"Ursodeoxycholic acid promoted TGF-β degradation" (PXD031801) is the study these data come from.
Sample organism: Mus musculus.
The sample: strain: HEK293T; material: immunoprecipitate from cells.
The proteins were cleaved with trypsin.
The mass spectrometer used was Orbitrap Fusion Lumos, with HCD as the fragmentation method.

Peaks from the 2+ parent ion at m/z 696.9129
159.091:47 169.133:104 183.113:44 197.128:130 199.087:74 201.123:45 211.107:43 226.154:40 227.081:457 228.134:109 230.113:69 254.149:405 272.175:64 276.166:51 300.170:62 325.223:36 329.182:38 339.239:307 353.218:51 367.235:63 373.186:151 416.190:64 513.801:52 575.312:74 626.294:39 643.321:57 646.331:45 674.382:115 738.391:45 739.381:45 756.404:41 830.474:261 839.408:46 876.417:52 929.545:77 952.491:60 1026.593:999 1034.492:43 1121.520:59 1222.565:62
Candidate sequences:
* (+26)-LGGIPVGVVAVETR 0.85
* anything else 0.15
Matched intensity: 61%; Protein match: Acetyl-CoA carboxylase 1 (Acaca, Q5SWU9); Species: Mus musculus; Observed mass: 1391.811 Da; Order not fixed by the main ion series: L1-G2, G7-V8, A10-E12, T13-R14
Ion assignments: 1026.593 [y10], 254.149 [b3], 339.239 [a4], 830.474 [y8], 197.128 [b2], 674.382 [y6], 228.134 [internal GGI], 169.133 [a2], 929.545 [y9], 575.312 [y5], 367.235 [b4], 513.801 [y10^2], 353.218 [internal PVGV], 276.166 [y2], 226.154 [a3]